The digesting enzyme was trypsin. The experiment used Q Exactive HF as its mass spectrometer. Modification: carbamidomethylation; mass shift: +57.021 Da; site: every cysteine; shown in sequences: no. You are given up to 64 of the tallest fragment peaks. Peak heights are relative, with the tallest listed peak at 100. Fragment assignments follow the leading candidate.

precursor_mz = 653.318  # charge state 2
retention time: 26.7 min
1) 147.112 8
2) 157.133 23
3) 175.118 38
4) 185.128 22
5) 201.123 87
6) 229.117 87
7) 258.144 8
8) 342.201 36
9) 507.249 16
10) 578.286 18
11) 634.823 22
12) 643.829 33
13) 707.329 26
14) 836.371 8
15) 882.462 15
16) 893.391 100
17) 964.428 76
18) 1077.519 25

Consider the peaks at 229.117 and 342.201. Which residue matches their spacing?
For a gap of 113.084, the match is leucine or isoleucine (L/I), with residue mass 113.084.

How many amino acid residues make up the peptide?
13 residues long.

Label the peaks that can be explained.
175.118 y1; 507.249 y5; 578.286 y6; 707.329 y7; 836.371 y8; 893.391 y9; 964.428 y10; 1077.519 y11; 229.117 b2; 342.201 b3; 201.123 a2; 157.133 LA-CO internal; 185.128 LA internal

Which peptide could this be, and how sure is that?
DLLAGEEASTSGR
Conf.: 99%

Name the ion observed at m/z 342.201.
The signal at m/z 342.201 is annotated b3: the first 3 residues (DLL), charge 1+.

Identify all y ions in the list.
y1, y5, y6, y7, y8, y9, y10 and y11.

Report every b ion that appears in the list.
b2 and b3.